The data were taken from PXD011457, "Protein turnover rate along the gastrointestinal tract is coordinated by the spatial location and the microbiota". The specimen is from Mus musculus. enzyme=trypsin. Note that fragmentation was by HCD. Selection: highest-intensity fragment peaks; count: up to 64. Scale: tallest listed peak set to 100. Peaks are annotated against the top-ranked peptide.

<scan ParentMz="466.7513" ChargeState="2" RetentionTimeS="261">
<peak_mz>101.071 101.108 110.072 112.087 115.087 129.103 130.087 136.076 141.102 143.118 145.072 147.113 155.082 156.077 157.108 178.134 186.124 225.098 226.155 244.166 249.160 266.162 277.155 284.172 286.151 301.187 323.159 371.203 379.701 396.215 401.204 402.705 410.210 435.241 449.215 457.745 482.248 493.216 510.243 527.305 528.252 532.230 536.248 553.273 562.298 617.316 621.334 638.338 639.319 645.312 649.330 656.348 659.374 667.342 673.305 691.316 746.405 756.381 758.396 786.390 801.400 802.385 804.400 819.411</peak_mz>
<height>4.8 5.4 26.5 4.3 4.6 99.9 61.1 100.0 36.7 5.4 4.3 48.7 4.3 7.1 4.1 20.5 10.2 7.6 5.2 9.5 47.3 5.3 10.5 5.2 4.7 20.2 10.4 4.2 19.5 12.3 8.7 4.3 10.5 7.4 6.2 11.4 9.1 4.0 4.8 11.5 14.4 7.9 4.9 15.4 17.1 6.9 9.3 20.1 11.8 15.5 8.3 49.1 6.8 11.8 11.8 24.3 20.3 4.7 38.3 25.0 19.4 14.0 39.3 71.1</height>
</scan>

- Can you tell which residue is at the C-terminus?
  K, lysine.

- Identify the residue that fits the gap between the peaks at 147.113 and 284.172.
  The match is histidine (H): gap 137.059, residue mass 137.059.

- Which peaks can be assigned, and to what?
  {"y1 +K": 147.113, "y2 +H": 284.172, "y3 +S": 371.203, "y4 +R": 527.305, "y5 +E": 656.348, "y6 +Y": 819.411, "y6(2+)": 410.210, "b2 +LY": 277.155, "b4 +ER": 562.298, "b5 +S": 649.330, "b6 +H": 786.390, "y1-18": 129.103, "y1-17": 130.087, "y2-18": 266.162, "y5-18": 638.338, "y5-17": 639.319, "y6-18": 801.400, "y6-17": 802.385, "y6-18(2+)": 401.204, "a2": 249.160, "a5": 621.334, "a6": 758.396, "precursor-18(2+)": 457.745, "int. SH": 225.098, "int. ER": 286.151, "int. YER": 449.215, "int. ERSH": 510.243, "int. YERS": 536.248, "Imm-K": 101.108, "Imm-H": 110.072, "Imm-R-17": 112.087, "Imm-Y": 136.076}

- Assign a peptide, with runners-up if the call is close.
    LYERSHK	confident, 99%

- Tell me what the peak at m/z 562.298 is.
  Ion b4 is the peak at m/z 562.298: the first 4 residues (LYER), charge 1+.

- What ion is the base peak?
  That peak, m/z 136.076, is Imm-Y: the immonium ion of tyrosine.

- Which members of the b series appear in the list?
  b2, b4, b5 and b6.